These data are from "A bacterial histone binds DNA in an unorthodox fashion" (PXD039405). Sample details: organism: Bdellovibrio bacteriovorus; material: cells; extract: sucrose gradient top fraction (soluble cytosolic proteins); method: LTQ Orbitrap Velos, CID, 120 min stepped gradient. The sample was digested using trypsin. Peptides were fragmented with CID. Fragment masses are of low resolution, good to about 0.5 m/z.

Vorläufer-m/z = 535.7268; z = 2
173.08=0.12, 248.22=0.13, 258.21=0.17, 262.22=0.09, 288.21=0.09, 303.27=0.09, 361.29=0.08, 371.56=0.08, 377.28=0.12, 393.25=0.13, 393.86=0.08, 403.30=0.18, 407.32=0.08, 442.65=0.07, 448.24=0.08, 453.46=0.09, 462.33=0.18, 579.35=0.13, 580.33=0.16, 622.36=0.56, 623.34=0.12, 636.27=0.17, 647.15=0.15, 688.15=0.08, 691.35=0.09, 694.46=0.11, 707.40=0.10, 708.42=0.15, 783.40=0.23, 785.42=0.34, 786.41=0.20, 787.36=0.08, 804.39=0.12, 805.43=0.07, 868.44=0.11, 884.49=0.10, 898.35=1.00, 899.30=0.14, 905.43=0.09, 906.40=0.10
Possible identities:
1. TADFQMDDK: 99%
Formula: C44H67N11O18S
Theoretical neutral mass: 1069.4386 Da
Mass error: +0.4 ppm
Matched intensity: 36%
Bond coverage: 5 of 8
Source protein: Isoleucine--tRNA ligase (ileS, Q6MKX0)
Position in protein: 984-992
Organism: Bdellovibrio bacteriovorus
Stretches of unproven order: T1-A2, Q5-M6, D8-K9
Annotation:
* 262.22 = y2
* 377.28 = y3
* 636.27 = y5
* 783.40 = y6
* 898.35 = y7
* 173.08 = b2
* 288.21 = b3
* 694.46 = b6
* 906.40 = b8-H2O
* 407.32 = a4
* 899.30 = y7 13C